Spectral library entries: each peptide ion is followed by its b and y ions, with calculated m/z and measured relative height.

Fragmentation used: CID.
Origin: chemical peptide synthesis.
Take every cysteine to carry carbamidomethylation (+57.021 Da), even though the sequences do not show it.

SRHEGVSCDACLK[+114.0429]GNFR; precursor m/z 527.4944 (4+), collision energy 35
175.119 2 y1
244.140 2 b2
255.625 3 b4(2+)
284.135 8 b5(2+)
305.136 1 b8(3+)
322.187 2 y2
333.670 4 b6(2+)
343.479 2 b9(3+)
367.158 2 b10(3+)
368.198 13 y5(2+)
377.186 12 b7(2+)
381.199 5 b3
420.501 2 b11(3+)
424.741 6 y6(2+)
436.230 4 y3
452.205 5 y10(3+)
457.201 3 b8(2+)
458.196 3 b12(3+)
481.215 6 y11(3+)
493.252 35 y4
504.756 12 y7(2+)
510.242 13 b4
514.238 100 y12(3+)
514.714 28 b9(2+)
538.909 5 b13(3+)
540.274 14 y8(2+)
550.233 13 b10(2+)
557.916 2 b14(3+)
567.263 5 b5
576.259 3 y14(3+)
595.930 2 b15(3+)
597.788 4 y9(2+)
621.946 4 y15(3+)
630.248 30 b11(2+)
644.953 2 b16(3+)
666.332 8 b6
673.979 3 y16(3+)
677.803 12 y10(2+)
686.790 12 b12(2+)
721.319 18 y11(2+)
735.390 11 y5
753.364 2 b7
770.853 2 y12(2+)
799.364 4 y13(2+)
848.474 4 y6

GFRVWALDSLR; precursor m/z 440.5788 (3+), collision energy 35
175.119 4 y1
205.097 2 b2
245.635 4 y4(2+)
288.203 4 y2
302.177 36 y5(2+)
323.677 18 b5(2+)
337.695 7 y6(2+)
359.195 43 b6(2+)
361.198 3 b3
375.235 27 y3
415.737 92 b7(2+)
460.267 4 b4
473.251 22 b8(2+)
490.262 100 y4
516.767 2 b9(2+)
558.320 9 y9(2+)
573.309 3 b10(2+)
603.346 30 y5
646.346 11 b5
674.383 10 y6
717.383 28 b6
830.467 2 b7

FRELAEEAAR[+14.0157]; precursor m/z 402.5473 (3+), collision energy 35
130.589 1 y2(2+)
166.108 2 y3(2+)
189.135 26 y1
230.629 10 y4(2+)
260.172 54 y2
273.655 9 b4(2+)
295.151 66 y5(2+)
304.177 100 b2
309.174 44 b5(2+)
330.669 7 y6(2+)
331.209 81 y3
373.695 80 b6(2+)
387.211 2 y7(2+)
433.219 5 b3
438.217 69 b7(2+)
460.251 83 y4
473.735 39 b8(2+)
509.254 4 b9(2+)
529.783 1 y9(2+)
546.303 33 b4
589.294 25 y5
617.341 46 b5
660.331 2 y6
746.383 17 b6
875.426 1 b7

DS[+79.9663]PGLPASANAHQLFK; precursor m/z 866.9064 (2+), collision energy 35
294.181 2 y2
407.265 5 y3
437.107 8 b4
535.324 4 y4
550.191 7 b5
592.315 24 y11(2+)
648.857 5 y12(2+)
672.383 5 y5
677.367 5 y13(2+)
718.281 2 b7
725.894 100 y14(2+)
743.420 7 y6
793.854 2 b15(2+)
809.393 38 y15(2+)
857.463 13 y7
928.500 4 y8
1015.532 8 y9
1086.569 2 y10
1183.622 98 y11
1198.489 2 b12
1326.547 1 b13
1353.727 2 y13
1439.631 3 b14

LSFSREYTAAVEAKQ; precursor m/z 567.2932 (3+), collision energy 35
201.123 2 b2
275.171 4 y2
287.663 7 y5(2+)
323.182 3 y6(2+)
346.208 14 y3
358.701 4 y7(2+)
409.224 2 y8(2+)
442.219 4 b7(2+)
475.251 42 y4
490.756 1 y9(2+)
492.743 5 b8(2+)
528.261 23 b9(2+)
555.277 16 y10(2+)
574.320 25 y5
591.325 2 b5
613.314 19 b11(2+)
633.328 1 y11(2+)
645.357 25 y6
676.844 5 y12(2+)
677.836 24 b12(2+)
713.354 21 b13(2+)
716.394 12 y7
720.367 2 b6
750.378 29 y13(2+)
777.402 100 b14(2+)
793.894 8 y14(2+)
817.441 4 y8
883.431 4 b7
984.479 5 b8
1055.516 5 b9
1126.553 7 b10
1225.621 3 b11
1354.664 1 b12
1425.701 3 b13

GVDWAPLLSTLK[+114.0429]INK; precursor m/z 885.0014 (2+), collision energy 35
374.240 4 y3
458.203 3 b4
529.241 21 b5
616.378 8 y4
620.885 8 y10(2+)
656.403 4 y11(2+)
698.385 1 b12(2+)
729.462 4 y5
739.377 3 b7
749.443 6 y12(2+)
754.927 2 b13(2+)
806.956 6 y13(2+)
811.949 2 b14(2+)
830.509 9 y6
852.461 11 b8
856.491 3 y14(2+)
917.541 25 y7
939.493 2 b9
1030.625 8 y8
1143.710 2 y9
1153.625 2 b11
1240.762 100 y10
1311.799 12 y11
1395.763 4 b12
1508.847 4 b13

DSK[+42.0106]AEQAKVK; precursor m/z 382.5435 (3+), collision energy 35
147.113 6 y1
187.090 1 b3(2+)
203.066 11 b2
223.160 1 y4(2+)
246.181 3 y2
287.129 6 b5(2+)
351.159 18 b6(2+)
373.172 48 b3
374.276 22 y3
387.229 32 y7(2+)
444.209 6 b4
445.313 11 y4
450.725 3 b8(2+)
472.282 100 y8(2+)
500.259 6 b9(2+)
515.798 10 y9(2+)
573.251 10 b5

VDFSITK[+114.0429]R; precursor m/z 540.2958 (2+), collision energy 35
175.119 4 y1
215.103 8 b2
316.198 1 y4(2+)
362.171 9 b3
417.257 15 y2
433.248 100 y6(2+)
449.203 9 b4
490.762 18 y7(2+)
518.305 80 y3
562.287 8 b5
631.389 32 y4
663.335 3 b6
718.421 43 y5
865.489 21 y6
905.473 6 b7
980.516 3 y7